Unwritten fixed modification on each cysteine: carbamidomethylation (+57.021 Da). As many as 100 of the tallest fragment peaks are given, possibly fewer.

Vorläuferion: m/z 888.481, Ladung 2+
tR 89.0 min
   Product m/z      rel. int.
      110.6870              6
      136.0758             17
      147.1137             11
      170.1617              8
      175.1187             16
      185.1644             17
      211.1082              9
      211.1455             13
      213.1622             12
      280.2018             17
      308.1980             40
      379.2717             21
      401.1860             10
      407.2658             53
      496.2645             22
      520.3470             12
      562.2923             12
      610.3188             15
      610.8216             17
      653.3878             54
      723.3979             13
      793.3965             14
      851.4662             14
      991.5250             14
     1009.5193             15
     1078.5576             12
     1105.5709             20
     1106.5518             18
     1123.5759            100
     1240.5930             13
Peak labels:
m/z 653.39: y6
m/z 610.32: b6
m/z 723.40: b7
m/z 851.47: b8
m/z 1009.52: b10
m/z 1123.58: b11
m/z 991.53: b10-H2O
m/z 1105.57: b11-H2O
m/z 1106.55: b11-NH3
m/z 211.15: int PI
m/z 308.20: int PPI
m/z 407.27: int PPIV
m/z 520.35: int PPIVI
Possible identities: {"TPQPSVLQSANPPIVID": "very likely, 90%"}
Mods: none | Formula: C79H130N20O26 | Theoretical neutral mass: 1774.9465 Da | Bonds covered: 5 of 16 | Measured neutral mass: 1774.947 Da

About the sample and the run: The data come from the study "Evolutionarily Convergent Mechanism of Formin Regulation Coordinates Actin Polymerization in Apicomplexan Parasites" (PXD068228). Source species: Toxoplasma gondii ME49. The sample: strain: ME49; extract: in-gel tryptic digest. Proteins were digested with trypsin. The data come from Orbitrap Eclipse.